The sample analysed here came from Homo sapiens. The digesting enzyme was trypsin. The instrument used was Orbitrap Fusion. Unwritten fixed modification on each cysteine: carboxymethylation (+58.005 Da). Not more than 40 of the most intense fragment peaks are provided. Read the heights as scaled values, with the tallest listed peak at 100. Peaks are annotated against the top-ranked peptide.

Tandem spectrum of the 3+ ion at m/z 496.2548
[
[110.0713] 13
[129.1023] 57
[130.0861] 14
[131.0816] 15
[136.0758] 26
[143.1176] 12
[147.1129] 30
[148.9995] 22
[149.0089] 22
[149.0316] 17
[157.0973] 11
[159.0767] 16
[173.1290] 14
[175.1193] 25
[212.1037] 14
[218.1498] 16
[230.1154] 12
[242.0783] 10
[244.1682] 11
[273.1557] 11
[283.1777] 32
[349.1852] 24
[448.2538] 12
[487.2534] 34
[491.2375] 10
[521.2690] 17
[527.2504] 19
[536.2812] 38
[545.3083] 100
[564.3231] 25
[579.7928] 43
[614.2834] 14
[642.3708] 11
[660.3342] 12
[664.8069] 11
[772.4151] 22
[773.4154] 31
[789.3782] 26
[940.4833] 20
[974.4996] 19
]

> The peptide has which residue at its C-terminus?
R, arginine.

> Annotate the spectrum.
y1 (175.12) | y3 (349.19) | y4 (448.25) | y5 (545.31) | y5 2+ (273.16) | y6 (660.33) | y7 (789.38) | y9 (974.50) | y10 2+ (536.28) | y11 2+ (579.79) | b3 (230.12) | b3-H2O (212.10) | int(PGK) (283.18) | int(PGKED) (527.25)

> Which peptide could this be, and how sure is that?
AGTVSPGKEDPVSSR
Conf.: confident, 99%

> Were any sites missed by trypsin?
Number missed: 1, directly after K8.

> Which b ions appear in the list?
b3.